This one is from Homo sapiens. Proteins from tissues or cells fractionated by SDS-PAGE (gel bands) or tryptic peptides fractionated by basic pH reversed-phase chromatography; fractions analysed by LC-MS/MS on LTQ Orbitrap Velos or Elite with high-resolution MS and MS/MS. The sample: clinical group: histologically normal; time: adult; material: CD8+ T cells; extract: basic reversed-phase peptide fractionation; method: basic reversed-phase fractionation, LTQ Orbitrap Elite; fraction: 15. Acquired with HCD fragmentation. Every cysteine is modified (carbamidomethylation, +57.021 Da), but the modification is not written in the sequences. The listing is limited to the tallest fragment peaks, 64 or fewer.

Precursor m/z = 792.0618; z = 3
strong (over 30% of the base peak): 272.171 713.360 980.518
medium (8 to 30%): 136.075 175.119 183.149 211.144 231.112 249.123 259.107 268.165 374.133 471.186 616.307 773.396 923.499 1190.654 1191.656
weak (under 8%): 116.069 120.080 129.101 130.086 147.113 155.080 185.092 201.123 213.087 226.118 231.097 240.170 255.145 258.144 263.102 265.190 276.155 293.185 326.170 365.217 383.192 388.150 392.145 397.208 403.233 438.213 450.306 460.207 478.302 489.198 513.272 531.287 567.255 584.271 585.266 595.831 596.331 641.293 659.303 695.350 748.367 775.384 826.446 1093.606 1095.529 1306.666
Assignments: 120.08 Imm-F, 129.10 y1-H2O, 130.09 y1-NH3, 147.11 y1, 258.14 y2-H2O, 268.17 internal-PLG, 276.16 y2, 326.17 internal-DPL, 365.22 internal-PLGP, 374.13 internal-EFD-H2O, 383.19 internal-DPLG, 392.15 internal-EFD, 438.21 internal-PPGW, 478.30 internal-PLGPL, 489.20 internal-EFDP, 567.26 internal-PPGWE, 595.83 y11++, 596.33 y11++ iso1, 616.31 y5, 641.29 b11++, 695.35 y6-H2O, 713.36 y6, 826.45 y7, 923.50 y8, 980.52 y9, 1093.61 y10, 1190.65 y11, 1191.66 y11 iso1
Peptide matches:
* (+43.01)-FATSQSKEFDPLGPLPPGWEK, probability 90%
Modified residues: carbamylation on the N-terminus
Mass error: -0.2 ppm
Explained intensity: 48%
Protein match: E3 ubiquitin-protein ligase Itchy homolog (ITCH, Q96J02)
Taxon: Homo sapiens